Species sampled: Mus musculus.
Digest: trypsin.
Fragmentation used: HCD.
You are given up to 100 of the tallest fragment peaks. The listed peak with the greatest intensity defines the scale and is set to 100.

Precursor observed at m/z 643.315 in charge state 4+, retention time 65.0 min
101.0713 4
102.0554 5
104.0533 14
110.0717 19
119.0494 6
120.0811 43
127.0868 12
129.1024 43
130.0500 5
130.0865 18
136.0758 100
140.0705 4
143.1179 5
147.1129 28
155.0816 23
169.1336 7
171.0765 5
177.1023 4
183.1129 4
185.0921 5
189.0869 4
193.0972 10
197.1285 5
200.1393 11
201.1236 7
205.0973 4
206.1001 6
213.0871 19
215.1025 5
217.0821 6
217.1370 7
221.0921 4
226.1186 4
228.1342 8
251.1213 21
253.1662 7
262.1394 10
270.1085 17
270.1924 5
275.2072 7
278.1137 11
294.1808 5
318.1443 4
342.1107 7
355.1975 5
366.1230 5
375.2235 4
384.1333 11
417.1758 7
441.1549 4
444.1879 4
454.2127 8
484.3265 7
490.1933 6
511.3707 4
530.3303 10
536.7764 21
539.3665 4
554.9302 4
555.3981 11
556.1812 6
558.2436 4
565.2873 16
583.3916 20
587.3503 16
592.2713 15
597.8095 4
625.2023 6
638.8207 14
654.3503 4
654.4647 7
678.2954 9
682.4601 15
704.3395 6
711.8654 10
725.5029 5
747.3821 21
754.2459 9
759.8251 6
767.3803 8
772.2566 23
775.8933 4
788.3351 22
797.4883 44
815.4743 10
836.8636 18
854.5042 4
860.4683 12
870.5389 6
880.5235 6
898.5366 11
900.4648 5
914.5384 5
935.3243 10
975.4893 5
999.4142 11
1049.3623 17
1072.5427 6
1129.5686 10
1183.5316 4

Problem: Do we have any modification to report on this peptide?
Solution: Yes, record carbamidomethylation on C17 and carbamidomethylation on C20.

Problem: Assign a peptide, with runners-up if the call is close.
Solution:
1) LRLTVVDTPGYGDAINC(+57.02)RDC(+57.02)FK [probable, 90%]

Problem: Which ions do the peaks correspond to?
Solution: 147.11: y1 | 294.18: y2 | 454.21: y3 | 999.41: y7 | 1183.53: y9 | 592.27: y9++ | 678.30: y11++ | 759.83: y12++ | 788.34: y13++ | 836.86: y14++ | 558.24: y14+++ | 270.19: b2 | 484.33: b4 | 583.39: b5 | 682.46: b6 | 797.49: b7 | 898.54: b8 | 129.10: y1-H2O | 130.09: y1-NH3 | 253.17: b2-NH3 | 127.09: b2-NH3++ | 880.52: b8-H2O | 555.40: a5 | 654.46: a6 | 870.54: a8 | 638.82: precursor-H2O++++ | 278.11: internal-GYG | 318.14: internal-PGY | 490.19: internal-PGYGD | 120.08: F immonium | 136.08: Y immonium

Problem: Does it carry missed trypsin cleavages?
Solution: After R2 and R18; 2 in total.

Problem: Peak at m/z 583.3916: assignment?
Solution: Ion: b5. m/z: 583.3916. Corresponds to the first 5 residues (LRLTV), charge 1+.

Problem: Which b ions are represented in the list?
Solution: b2, b4, b5, b6, b7 and b8.

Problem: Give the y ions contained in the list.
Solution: y1, y2, y3, y7, y9, y11, y12, y13 and y14.